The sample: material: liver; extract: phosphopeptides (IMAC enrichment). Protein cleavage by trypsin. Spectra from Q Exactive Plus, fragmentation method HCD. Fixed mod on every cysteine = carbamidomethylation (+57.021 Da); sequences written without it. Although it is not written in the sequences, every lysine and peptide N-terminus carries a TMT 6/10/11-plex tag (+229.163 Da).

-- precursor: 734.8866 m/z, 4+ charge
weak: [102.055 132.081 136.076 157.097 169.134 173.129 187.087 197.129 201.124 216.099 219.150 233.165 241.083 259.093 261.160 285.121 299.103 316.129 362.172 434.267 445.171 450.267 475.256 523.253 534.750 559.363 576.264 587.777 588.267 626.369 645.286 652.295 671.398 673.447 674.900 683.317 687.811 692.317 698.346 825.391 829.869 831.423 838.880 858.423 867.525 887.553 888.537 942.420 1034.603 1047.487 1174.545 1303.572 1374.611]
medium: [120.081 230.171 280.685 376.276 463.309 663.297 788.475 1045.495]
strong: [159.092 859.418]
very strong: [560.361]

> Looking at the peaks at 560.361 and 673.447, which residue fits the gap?
That is a gap of 113.086, so it matches leucine or isoleucine (L/I) (residue mass 113.084).

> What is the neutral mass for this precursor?
The calculation (m/z − 1.00728) × 4 returns 2935.517 Da.

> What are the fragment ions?
102.055 is Imm-E; 120.081 is Imm-F; 159.092 is Imm-W; 169.134 is int PV-CO; 173.129 is int SL-CO; 197.129 is int PV; 201.124 is int SL; 216.099 is int SQ; 230.171 is intact tag; 233.165 is int LF-CO; 241.083 is int EE-H2O; 259.093 is int EE; 261.160 is int LF; 280.685 is y3++; 316.129 is int WE; 362.172 is int FVD; 376.276 is y1+; 445.171 is int WEE; 463.309 is y2+; 475.256 is int LFVD; 560.361 is y3+; 576.264 is b3+; 645.286 is b4-H2O+; 663.297 is b4+; 673.447 is y4+; 788.475 is y5+; 831.423 is a6+; 859.418 is b6+; 887.553 is y6+; 1034.603 is y7+; 1045.495 is b7+; 1174.545 is b8+; 1303.572 is b9+; 1374.611 is b10+

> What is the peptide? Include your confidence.
- CGESPVWEEASQSLLFVDIPSK | 99%

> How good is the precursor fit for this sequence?
We calculate m/z 734.8834, so the error is +4.4 ppm.